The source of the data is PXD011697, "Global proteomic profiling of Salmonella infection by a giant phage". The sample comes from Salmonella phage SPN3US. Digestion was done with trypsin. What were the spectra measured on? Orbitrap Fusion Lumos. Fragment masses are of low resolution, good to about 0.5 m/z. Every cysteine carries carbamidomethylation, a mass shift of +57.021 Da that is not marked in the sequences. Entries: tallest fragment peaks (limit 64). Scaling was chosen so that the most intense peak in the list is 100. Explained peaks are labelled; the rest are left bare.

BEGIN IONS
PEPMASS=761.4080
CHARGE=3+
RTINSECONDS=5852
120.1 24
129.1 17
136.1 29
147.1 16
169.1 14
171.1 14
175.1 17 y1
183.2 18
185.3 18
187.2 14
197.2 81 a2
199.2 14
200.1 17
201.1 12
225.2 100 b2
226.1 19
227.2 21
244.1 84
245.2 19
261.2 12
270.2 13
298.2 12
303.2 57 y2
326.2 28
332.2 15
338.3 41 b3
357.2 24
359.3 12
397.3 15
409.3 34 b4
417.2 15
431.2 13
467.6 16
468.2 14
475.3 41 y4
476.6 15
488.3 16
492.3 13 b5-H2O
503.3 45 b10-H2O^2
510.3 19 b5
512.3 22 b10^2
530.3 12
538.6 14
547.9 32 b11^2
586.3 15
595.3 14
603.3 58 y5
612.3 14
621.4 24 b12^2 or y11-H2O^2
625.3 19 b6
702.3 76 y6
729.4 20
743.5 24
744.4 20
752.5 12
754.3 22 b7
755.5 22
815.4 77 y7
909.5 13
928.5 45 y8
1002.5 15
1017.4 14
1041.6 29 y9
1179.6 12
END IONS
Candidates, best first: {"(+26)-VVIATDEPTAAM(ox)LLLVQGDQR": "probable"}
PTMs: an acetaldehyde adduct on the N-terminus and oxidation on M12; Calculated monoisotopic mass: 2281.1988 Da; Bond coverage: 16 of 20; From protein: Putative major capsid protein (SPN3US_0075, G5DEG8); Species: Salmonella phage; Neutral mass: 2281.202 Da